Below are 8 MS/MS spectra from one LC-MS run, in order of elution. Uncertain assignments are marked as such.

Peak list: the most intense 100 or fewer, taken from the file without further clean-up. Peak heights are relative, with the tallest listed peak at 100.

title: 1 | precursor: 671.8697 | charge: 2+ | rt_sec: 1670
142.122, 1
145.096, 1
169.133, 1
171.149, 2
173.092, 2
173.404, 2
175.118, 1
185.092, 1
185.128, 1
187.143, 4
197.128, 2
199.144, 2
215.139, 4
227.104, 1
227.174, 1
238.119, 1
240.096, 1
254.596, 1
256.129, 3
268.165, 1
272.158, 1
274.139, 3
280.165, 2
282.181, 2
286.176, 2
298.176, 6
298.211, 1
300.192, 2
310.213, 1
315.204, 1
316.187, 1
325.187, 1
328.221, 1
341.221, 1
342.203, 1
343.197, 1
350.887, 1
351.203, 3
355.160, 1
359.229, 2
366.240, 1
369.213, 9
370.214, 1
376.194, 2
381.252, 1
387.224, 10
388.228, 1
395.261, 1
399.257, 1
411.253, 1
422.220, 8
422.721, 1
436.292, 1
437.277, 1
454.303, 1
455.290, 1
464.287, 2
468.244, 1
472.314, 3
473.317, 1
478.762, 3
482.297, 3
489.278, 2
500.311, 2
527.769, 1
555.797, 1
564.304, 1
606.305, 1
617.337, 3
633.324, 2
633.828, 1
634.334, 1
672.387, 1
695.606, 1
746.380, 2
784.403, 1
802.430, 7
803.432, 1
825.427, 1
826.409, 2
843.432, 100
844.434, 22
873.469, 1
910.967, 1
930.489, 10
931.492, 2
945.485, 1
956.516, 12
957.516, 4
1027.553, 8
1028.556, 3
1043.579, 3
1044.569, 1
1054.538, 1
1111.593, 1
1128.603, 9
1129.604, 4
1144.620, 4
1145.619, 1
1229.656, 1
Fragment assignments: no assignments
Candidate sequences: no confident match

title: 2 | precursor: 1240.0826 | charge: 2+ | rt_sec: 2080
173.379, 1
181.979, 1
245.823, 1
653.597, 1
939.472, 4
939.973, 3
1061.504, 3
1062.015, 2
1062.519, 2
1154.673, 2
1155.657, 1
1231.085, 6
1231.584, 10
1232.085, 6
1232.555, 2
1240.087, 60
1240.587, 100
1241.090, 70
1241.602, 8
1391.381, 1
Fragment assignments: no assignments
Candidate sequences: none found

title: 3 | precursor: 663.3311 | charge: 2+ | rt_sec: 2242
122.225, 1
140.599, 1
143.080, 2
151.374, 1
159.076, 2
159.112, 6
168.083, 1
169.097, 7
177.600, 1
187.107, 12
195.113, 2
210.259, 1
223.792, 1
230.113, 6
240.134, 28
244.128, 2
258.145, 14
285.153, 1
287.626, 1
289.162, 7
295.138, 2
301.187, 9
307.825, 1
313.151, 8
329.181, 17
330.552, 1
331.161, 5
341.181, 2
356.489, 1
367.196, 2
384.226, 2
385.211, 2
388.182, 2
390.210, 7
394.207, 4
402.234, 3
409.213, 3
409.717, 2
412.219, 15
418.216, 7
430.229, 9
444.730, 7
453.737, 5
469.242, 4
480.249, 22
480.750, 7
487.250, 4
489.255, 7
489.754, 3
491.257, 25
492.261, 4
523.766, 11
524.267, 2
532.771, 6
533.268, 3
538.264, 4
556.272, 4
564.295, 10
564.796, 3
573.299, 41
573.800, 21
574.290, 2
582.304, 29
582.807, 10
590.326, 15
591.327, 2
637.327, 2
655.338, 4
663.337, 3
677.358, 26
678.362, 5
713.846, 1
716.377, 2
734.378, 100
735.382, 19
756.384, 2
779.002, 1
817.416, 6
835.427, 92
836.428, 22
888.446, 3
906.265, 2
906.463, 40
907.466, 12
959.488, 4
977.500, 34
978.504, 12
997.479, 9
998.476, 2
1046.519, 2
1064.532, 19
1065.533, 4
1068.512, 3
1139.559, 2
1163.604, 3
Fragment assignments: no assignments
Candidate sequences: not identified

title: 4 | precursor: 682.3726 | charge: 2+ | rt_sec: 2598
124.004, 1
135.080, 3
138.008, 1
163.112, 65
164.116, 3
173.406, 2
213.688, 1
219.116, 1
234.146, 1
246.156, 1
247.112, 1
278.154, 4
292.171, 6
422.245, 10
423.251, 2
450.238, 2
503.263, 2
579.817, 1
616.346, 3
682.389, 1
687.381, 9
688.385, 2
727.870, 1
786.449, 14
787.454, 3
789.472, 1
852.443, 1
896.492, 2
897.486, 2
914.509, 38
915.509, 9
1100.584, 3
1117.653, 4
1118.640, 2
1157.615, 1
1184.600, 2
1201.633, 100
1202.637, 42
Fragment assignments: no assignments
Candidate sequences: unassigned

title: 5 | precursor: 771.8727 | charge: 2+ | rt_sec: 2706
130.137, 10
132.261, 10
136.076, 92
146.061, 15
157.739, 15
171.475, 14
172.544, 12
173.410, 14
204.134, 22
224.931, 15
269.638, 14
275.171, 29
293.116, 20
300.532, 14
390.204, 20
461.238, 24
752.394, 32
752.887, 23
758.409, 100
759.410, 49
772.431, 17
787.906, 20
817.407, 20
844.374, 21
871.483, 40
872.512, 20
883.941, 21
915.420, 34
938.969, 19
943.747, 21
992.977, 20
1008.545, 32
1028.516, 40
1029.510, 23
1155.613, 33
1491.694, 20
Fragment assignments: no assignments
Candidate sequences: unknown
Seems to contain ions of: ANGSIANASGALYEWAGGYAFHLPTVADAGK (4+), giving y2 at 204.134; y3 at 275.171; y5 at 461.238; y8 at 758.409; y9 at 871.483; y10 at 1008.545; y11 at 1155.613

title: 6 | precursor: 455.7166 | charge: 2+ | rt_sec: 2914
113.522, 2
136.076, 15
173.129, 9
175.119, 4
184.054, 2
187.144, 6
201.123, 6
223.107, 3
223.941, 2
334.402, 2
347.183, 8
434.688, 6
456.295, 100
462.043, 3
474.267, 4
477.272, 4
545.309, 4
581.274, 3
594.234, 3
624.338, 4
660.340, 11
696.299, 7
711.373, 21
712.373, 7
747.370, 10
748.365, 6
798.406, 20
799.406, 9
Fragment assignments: y1 at 175.119; y4 at 474.267; y5 at 545.309; y6 at 660.340; y7 at 747.370; a2 at 223.107; imm. Y at 136.076
Candidate sequences:
* YSDAGELR	probable
Backbone bonds with an ion: 5 of 7
Protein match: non-specific serine/threonine protein kinase (pknB1, A0A0D8FTE6)
Probably mixed in: LSSFTTAGK (2+), giving b2 at 201.123; y5 at 477.272; y6 at 624.338; y7 at 711.373; y8 at 798.406

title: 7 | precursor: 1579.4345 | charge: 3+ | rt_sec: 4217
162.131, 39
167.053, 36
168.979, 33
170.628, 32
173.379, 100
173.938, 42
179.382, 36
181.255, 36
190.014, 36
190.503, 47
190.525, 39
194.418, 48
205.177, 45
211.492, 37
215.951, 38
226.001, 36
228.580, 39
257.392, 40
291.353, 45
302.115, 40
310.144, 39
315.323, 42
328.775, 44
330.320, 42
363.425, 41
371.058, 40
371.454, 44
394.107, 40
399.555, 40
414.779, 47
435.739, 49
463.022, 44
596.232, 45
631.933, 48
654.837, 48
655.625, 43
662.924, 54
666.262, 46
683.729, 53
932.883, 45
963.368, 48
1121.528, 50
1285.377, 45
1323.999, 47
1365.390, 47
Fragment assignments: no assignments
Candidate sequences: unknown

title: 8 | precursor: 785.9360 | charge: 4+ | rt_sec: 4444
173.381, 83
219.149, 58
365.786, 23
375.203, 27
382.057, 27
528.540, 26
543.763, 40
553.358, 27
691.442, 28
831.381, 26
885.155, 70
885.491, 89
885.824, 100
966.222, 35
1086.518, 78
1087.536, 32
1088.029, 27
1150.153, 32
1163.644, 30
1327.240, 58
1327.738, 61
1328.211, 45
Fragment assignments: y8 at 1086.518; y8^2 at 543.763; y22^2 at 1327.240; y22^3 at 885.155; b4 at 375.203; a2 at 219.149; y22^3 M+1 at 885.491; y22^3 M+2 at 885.824; y22^2 M+1 at 1327.738
Candidate sequences:
* VFGAIPGSLIVGRVILIYWPLSHWHYF	uncertain

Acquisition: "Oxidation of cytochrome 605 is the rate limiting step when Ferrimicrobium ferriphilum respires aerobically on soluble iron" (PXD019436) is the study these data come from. The sample comes from Ferrimicrobium acidiphilum DSM 19497. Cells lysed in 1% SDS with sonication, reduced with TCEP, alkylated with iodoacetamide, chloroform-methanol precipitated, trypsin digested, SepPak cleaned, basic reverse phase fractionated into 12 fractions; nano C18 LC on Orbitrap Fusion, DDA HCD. enzyme=trypsin. The spectra come from Orbitrap Fusion, and fragmentation was by HCD.